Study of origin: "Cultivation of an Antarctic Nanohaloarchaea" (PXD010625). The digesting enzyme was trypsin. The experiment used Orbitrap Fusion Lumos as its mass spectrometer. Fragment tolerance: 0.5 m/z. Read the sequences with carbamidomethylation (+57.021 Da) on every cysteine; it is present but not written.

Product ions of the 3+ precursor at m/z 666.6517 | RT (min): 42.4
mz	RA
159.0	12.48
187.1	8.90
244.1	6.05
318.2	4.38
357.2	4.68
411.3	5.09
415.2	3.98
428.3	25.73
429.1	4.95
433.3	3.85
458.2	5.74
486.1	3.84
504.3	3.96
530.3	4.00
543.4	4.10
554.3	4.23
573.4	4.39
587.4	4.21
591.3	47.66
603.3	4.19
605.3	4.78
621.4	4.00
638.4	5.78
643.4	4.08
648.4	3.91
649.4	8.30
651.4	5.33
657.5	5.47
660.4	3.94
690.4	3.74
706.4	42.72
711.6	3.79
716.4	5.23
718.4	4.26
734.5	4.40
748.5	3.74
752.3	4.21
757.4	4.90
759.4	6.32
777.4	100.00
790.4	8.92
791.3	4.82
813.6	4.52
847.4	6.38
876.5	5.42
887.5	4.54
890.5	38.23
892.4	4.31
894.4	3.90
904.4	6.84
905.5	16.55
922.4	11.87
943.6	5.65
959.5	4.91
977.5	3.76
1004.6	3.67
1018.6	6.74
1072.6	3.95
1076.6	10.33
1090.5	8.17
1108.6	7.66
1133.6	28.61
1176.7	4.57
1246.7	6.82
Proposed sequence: GEMDAFTLGWIADYPGVR [0.99]
Modified residues: none | Calculated monoisotopic mass: 1996.9353 Da | Explained intensity: 67% | Bond coverage: 12 of 17 | Precursor neutral mass: 1996.933 Da | Residues the ladder does not order: G1-E2, D4-A5, P15-R18
Assignments: y7 777.4, y5 591.3, y6 706.4, y8 890.5, y10 1133.6, y4 428.3, Imm-W 159.0, b9 922.4, y9 1076.6, b2 187.1, b10-18 1090.5, b10 1108.6, b9-18 904.4, y11 1246.7, b8-18 847.4, y7-18 759.4, b6 651.4, y4-17 411.3, y4 M+1 429.1, y5-18 573.4, b3 318.2, b7 752.3, b4-18 415.2, b5 504.3